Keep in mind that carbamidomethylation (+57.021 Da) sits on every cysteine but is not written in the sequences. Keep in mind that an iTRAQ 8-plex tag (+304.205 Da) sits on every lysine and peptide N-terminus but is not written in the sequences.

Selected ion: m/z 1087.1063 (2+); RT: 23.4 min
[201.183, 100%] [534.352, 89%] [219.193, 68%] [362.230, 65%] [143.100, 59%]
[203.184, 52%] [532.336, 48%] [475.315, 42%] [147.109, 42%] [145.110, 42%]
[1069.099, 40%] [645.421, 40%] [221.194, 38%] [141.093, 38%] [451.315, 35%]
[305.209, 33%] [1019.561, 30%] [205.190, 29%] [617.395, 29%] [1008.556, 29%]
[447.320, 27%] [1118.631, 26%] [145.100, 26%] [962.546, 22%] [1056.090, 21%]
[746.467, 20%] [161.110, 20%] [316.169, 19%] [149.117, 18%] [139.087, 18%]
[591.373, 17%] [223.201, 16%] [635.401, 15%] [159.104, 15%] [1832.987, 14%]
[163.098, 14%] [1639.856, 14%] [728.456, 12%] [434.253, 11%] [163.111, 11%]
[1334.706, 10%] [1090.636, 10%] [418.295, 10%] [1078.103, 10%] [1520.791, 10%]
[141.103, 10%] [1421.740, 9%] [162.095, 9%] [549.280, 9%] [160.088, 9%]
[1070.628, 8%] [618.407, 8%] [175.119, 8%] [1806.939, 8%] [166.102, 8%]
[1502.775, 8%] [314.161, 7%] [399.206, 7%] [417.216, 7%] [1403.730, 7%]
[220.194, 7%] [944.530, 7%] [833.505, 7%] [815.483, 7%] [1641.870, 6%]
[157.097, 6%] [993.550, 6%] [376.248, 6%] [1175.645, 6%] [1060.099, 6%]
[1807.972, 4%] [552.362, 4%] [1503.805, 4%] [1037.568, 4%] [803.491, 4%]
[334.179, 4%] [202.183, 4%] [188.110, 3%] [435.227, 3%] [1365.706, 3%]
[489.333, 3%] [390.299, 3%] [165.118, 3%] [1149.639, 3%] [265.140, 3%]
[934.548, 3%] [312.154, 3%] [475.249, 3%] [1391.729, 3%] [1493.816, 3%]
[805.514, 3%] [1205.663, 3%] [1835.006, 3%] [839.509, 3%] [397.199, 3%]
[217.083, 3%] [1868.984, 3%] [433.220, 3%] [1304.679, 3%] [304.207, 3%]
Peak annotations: y1 +K at 451.315, y2 +T at 552.362, y5 +SVT at 839.509, y13 at 1641.870, b1 +G at 362.230, b2 +L at 475.315, b3 +G at 532.336, b4 +L at 645.421, b5 +T at 746.467, b6 +S at 833.505, b7 +E at 962.546, b8 +G at 1019.561, b9 +V at 1118.631, b10 +S at 1205.663, b11 +E at 1334.706, b12 +S at 1421.740, b13 +V at 1520.791, y2-H2O at 534.352, y3-H2O at 635.401, y7-H2O at 1037.568, b5-H2O at 728.456, b6-H2O at 815.483, b7-H2O at 944.530, b12-H2O at 1403.730, a2 at 447.320, a7 at 934.548, a9 at 1090.636, parent-H2O(2+) at 1078.103, intact tag at 305.209
Candidate sequences: {"GLGLTSEGVSESVTTK": "99%"}
Modifications: only the fixed ones
Monoisotopic mass: 2172.2099 Da
Intensity explained: 37%
Protein: UspA domain-containing protein (MAE_43685, B3DFA2)
Position in protein: 108-123

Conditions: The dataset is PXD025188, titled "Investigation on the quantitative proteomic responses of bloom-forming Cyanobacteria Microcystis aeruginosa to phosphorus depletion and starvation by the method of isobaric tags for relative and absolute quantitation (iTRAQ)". Derived from Microcystis aeruginosa. The sample: strain: FACHB-905; material: cells; medium: BG-11 with varied phosphorus; time: 7 days; mixed conditions: phosphorus 5.4 mg/L (2 replicates), 0.054 mg/L (3 replicates), 0 mg/L (3 replicates); fraction: SCX fraction 5. The sample was digested using trypsin. Data were collected with HCD fragmentation on Q Exactive HF.